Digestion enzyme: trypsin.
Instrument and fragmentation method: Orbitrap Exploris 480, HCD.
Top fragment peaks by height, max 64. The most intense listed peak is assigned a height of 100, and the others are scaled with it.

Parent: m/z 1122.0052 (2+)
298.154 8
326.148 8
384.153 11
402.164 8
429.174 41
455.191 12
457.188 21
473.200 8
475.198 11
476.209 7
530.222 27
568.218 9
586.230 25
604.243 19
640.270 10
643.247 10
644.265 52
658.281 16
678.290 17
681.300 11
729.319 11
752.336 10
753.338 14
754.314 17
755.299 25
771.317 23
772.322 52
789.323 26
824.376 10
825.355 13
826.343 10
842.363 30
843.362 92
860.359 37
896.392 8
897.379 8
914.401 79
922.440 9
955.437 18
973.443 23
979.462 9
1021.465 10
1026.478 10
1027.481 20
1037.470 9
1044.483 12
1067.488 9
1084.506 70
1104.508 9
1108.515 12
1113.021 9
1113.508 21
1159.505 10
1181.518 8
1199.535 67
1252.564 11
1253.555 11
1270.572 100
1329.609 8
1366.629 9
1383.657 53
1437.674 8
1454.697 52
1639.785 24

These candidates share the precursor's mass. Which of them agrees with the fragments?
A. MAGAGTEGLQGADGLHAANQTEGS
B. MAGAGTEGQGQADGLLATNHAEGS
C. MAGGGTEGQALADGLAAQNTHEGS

Choice C (MAGGGTEGQALADGLAAQNTHEGS).

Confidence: 99%
Fragment annotation:
| m/z | ion |
|---|---|
| 429.17 | y(4) |
| 530.22 | y(5) |
| 644.27 | y(6) |
| 772.32 | y(7) |
| 843.36 | y(8) |
| 914.40 | y(9) |
| 1027.48 | y(10) |
| 1084.51 | y(11) |
| 1199.54 | y(12) |
| 1270.57 | y(13) |
| 1383.66 | y(14) |
| 1454.70 | y(15) |
| 1639.79 | y(17) |
| 475.20 | b(6) |
| 604.24 | b(7) |
| 789.32 | b(9) |
| 860.36 | b(10) |
| 973.44 | b(11) |
| 1044.48 | b(12) |
| 1159.51 | b(13) |
| 1329.61 | b(15) |
| 754.31 | y(7)-H2O |
| 755.30 | y(7)-NH3 |
| 825.36 | y(8)-H2O |
| 826.34 | y(8)-NH3 |
| 896.39 | y(9)-H2O |
| 897.38 | y(9)-NH3 |
| 1067.49 | y(11)-NH3 |
| 1181.52 | y(12)-H2O |
| 1252.56 | y(13)-H2O |
| 1253.56 | y(13)-NH3 |
| 1366.63 | y(14)-NH3 |
| 1437.67 | y(15)-NH3 |
| 457.19 | b(6)-H2O |
| 586.23 | b(7)-H2O |
| 643.25 | b(8)-H2O |
| 771.32 | b(9)-H2O |
| 955.44 | b(11)-H2O |
| 1026.48 | b(12)-H2O |